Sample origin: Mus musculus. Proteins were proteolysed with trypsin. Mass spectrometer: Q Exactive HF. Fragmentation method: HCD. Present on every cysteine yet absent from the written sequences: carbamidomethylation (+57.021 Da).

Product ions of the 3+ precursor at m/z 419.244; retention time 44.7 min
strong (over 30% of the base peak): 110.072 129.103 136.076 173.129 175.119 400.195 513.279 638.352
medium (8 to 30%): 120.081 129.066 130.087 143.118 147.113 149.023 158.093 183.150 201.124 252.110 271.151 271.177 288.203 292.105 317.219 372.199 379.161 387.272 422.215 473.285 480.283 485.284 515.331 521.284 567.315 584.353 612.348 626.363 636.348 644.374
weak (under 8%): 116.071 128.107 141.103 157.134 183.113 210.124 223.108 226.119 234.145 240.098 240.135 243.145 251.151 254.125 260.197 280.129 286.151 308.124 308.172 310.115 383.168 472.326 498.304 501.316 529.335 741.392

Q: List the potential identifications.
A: NREIVEQVIR
Chance of being right: 0.99

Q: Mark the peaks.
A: y1-NH3 (158.093), y1 (175.119), b2-NH3 (254.125), b2 (271.151), y2-NH3 (271.177), y2 (288.203), a3 (372.199), b3-NH3 (383.168), y3 (387.272), b3 (400.195), a4 (485.284), y4-NH3 (498.304), b4 (513.279), y4 (515.331), a5 (584.353), b5 (612.348), y5-H2O (626.363), y5 (644.374), b6 (741.392)

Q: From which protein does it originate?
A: Hydroxylysine kinase (Hykk, Q5U5V2), residues 199 to 208.

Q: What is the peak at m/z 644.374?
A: At m/z 644.374: y5, corresponding to the last 5 residues (EQVIR), charge 1+.

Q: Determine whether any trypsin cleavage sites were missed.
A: 1, after R2.

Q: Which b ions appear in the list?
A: b2, b3, b4, b5 and b6.